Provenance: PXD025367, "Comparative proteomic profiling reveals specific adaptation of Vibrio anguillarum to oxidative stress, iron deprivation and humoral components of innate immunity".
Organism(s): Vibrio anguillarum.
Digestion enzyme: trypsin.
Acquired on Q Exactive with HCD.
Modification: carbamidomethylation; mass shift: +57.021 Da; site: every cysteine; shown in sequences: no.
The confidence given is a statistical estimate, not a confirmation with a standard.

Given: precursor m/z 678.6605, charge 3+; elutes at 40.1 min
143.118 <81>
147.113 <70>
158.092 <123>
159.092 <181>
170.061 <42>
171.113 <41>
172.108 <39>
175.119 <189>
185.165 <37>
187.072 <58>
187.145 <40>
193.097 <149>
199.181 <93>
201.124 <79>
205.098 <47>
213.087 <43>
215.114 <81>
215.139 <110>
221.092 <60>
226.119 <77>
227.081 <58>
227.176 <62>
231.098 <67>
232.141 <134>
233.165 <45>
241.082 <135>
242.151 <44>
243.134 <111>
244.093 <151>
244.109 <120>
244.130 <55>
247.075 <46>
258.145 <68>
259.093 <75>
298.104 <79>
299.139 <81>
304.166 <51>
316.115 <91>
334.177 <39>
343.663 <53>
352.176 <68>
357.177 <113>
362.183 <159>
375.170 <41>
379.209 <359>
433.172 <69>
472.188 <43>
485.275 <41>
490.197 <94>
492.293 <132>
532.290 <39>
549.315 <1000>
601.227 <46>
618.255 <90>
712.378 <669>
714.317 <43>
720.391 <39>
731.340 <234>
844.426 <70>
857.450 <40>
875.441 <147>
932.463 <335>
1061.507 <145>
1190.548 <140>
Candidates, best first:
  MDKDQLIEEGYYGIFGR, secure
Modified residues: none
Chemical formula: C91H136N22O29S
Monoisotopic mass: 2032.9564 Da
Precursor mass error: +1.6 ppm
Bond coverage: 15 of 16
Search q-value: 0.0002
From protein: Aconitate hydratase B (acnB, A0AAW4BFE4)
Location: 743-759
Observed mass: 2032.960 Da
Residues the ladder does not order: M1-D2
Peak annotations: 143.118 (GI-CO internal), 158.092 (y1-NH3), 171.113 (GI internal), 175.119 (y1), 187.072 (EG internal), 193.097 (GY-CO internal), 199.181 (LI-CO internal), 205.098 (FG internal), 215.114 (y2-NH3), 215.139 (IE-CO internal), 221.092 (GY internal), 227.176 (LI internal), 231.098 (EE-CO internal), 232.141 (y2), 241.082 (EE-H2O internal), 242.151 (QL internal), 243.134 (IE internal), 244.093 (DQ internal), 244.130 (DK internal), 247.075 (b2), 259.093 (EE internal), 298.104 (EEG-H2O internal), 316.115 (EEG internal), 334.177 (YGI internal), 357.177 (DQL internal), 362.183 (y3-NH3), 375.170 (b3), 379.209 (y3), 472.188 (b4-H2O), 485.275 (KDQL internal), 490.197 (b4), 492.293 (y4), 532.290 (y5-NH3), 549.315 (y5), 601.227 (b5-NH3), 618.255 (b5), 712.378 (y6), 714.317 (b6-NH3), 731.340 (b6), 844.426 (b7), 875.441 (y7), 932.463 (y8), 1061.507 (y9), 1190.548 (y10)